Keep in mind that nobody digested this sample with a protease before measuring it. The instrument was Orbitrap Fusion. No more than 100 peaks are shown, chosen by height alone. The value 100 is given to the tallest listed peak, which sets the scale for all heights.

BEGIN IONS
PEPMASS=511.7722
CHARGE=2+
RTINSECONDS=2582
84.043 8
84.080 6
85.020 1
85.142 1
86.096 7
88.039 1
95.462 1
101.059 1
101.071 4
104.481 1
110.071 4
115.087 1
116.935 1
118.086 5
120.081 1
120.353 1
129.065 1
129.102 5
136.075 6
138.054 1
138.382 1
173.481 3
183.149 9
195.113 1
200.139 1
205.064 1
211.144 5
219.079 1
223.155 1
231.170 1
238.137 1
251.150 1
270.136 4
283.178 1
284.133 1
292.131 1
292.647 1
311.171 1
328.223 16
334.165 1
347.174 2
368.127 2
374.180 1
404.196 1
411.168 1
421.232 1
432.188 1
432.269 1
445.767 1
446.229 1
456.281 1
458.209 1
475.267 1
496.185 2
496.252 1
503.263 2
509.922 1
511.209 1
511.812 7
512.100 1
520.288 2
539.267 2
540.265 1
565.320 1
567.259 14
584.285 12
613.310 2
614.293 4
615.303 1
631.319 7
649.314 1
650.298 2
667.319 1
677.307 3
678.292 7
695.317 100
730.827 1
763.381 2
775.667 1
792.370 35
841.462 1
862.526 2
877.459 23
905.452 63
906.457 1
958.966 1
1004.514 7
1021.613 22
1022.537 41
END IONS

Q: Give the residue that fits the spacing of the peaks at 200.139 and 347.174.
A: The spacing comes out at 147.035. That corresponds to methionine (M) with oxidation, residue mass 147.035.

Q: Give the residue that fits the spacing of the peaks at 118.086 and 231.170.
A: Observed 113.084, residue mass 113.084, matched to leucine or isoleucine (L/I).

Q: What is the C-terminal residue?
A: V = valine.

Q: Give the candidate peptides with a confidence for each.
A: KAM(ox)GYQPLV (secure)

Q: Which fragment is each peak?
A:
- 695.317: b6
- 905.452: b8
- 1022.537: precursor
- 792.370: b7
- 877.459: a8
- 328.223: y3
- 567.259: b5
- 183.149: int. PL-CO
- 84.043: Q-NH3 immonium
- 678.292: b6-NH3
- 631.319: b6-CH4SO
- 86.096: L/I immonium
- 136.075: Y immonium
- 84.080: K-NH3 immonium
- 211.144: int. PL
- 118.086: y1
- 101.071: Q immonium
- 677.307: b6-H2O
- 496.185: int. M(ox)GYQ
- 539.267: a5
- 503.263: precursor-NH3++
- 347.174: b3
- 368.127: int. M(ox)GY
- 456.281: y4
- 231.170: y2
- 404.196: b4
- 200.139: b2
- 205.064: int. M(ox)G
- 667.319: a6
- 284.133: b5++
- 283.178: b3-CH4SO
- 292.131: int. YQ
- 219.079: int. AM(ox)
- 540.265: a5 isotope
- 906.457: b8 isotope

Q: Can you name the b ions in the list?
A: b2, b3, b4, b5, b6, b7 and b8.

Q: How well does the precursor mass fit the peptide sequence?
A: Calculation gives m/z 511.7706, hence an error of +3.1 ppm.

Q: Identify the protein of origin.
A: Sterol-4-alpha-carboxylate 3-dehydrogenase, decarboxylating (NSDHL, Q15738), residues 345 to 353.

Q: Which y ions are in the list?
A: y1, y2, y3 and y4.